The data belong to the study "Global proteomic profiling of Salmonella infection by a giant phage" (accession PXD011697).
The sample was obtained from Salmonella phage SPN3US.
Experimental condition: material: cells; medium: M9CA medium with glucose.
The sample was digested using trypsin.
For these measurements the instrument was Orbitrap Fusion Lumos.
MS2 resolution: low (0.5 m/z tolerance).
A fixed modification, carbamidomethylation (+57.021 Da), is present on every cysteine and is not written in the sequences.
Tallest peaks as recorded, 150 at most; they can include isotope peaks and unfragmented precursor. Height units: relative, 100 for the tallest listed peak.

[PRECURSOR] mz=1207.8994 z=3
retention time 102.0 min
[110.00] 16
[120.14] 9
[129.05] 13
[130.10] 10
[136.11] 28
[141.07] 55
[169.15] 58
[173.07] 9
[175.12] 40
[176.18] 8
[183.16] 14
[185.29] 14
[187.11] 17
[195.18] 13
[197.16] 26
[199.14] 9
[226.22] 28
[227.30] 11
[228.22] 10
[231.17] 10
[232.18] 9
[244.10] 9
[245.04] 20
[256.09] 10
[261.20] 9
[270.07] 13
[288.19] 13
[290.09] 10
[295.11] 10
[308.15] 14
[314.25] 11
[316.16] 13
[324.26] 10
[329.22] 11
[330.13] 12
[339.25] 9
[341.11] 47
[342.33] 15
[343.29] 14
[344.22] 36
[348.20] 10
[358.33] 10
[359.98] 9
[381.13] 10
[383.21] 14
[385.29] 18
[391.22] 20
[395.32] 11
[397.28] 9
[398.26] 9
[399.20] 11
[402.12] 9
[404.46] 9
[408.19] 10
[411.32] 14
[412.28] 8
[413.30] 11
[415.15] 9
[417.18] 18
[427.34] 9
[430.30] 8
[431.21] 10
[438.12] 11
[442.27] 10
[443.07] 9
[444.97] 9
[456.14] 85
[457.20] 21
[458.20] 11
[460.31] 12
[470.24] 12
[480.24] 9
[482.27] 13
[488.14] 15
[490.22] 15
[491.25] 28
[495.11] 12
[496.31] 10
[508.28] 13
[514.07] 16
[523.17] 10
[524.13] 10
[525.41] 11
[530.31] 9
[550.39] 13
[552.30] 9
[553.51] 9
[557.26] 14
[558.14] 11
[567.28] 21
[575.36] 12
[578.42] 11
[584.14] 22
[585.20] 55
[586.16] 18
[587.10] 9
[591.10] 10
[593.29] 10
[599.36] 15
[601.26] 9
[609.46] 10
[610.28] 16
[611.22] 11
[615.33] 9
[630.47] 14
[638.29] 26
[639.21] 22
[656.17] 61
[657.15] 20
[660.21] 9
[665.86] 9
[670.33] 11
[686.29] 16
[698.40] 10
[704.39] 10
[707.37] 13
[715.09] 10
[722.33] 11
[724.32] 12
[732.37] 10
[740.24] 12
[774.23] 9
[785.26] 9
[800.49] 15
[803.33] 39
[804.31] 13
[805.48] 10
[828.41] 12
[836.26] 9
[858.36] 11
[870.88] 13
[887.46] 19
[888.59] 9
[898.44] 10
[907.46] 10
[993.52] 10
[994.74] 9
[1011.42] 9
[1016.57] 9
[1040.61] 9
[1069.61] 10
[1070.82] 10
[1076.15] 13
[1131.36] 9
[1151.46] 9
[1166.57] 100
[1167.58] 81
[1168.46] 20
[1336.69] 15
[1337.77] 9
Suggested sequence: [Delta:H(2)C(2)]-AAGDDEAM[Oxidation]FYDEDYVTALEHGLPPTAGLGIGIDR
Probability: 0.40
Close rivals: none found
Labelled peaks:
* 175.12 = y1
* 290.09 = y2
* 460.31 = y4
* 630.47 = y6
* 800.49 = y8
* 1069.61 = y11
* 1166.57 = y12
* 169.15 = b2
* 226.22 = b3
* 341.11 = b4
* 456.14 = b5
* 585.20 = b6
* 656.17 = b7
* 803.33 = b8
* 141.07 = a2
* 1336.69 = y14 or y25 2+
* 110.00 = immonium H
* 120.14 = immonium F
* 136.11 = immonium Y
* 457.20 = b5 M+1
* 586.16 = b6 M+1
* 657.15 = b7 M+1
* 804.31 = b8 M+1
* 1167.58 = y12 M+1